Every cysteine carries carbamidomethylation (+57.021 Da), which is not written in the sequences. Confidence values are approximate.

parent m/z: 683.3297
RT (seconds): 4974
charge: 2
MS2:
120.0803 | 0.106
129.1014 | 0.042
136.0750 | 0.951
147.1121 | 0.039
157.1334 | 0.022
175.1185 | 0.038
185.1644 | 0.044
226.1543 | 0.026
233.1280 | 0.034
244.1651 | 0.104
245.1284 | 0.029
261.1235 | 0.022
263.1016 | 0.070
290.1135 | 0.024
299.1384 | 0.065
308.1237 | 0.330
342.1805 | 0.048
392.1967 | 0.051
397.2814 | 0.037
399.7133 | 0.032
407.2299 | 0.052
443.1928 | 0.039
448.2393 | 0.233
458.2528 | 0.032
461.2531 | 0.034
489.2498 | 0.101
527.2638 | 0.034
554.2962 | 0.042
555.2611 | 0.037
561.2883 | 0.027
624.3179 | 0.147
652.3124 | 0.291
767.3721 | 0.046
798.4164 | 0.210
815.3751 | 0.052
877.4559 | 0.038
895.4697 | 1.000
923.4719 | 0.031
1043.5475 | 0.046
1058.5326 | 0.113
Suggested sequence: SGYYPPFFYPK
Confidence in the match: secure, 99%
PTMs: none | Elemental formula: C71H88N12O16 | Calculated mass: 1364.6441 Da | Mass error: +0.5 ppm | Cleavages seen: 7 of 10 | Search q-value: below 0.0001 | Order not shown by the fragments: S1-Y3, P6-F7
Identified fragments: [(147.11, "y1"), (244.17, "y2"), (407.23, "y3"), (554.30, "y4"), (798.42, "y6"), (399.71, "y6(2+)"), (895.47, "y7"), (448.24, "y7(2+)"), (1058.53, "y8"), (308.12, "b3"), (129.10, "y1-H2O"), (226.15, "y2-H2O"), (290.11, "b3-H2O"), (233.13, "internal-YP-CO"), (245.13, "internal-PF"), (261.12, "internal-YP"), (342.18, "internal-PPF"), (392.20, "internal-PFF"), (489.25, "internal-PPFF"), (555.26, "internal-PFFY"), (652.31, "internal-PPFFY"), (120.08, "imm. F"), (136.08, "imm. Y")]

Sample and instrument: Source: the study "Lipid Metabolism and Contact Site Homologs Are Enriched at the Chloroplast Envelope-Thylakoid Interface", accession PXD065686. Sample origin: Lathyrus oleraceus. Sample details: material: chloroplast membrane fraction; extract: sucrose gradient membrane fraction, in-gel tryptic digest. For digestion, trypsin was used. These spectra were measured on Orbitrap Eclipse.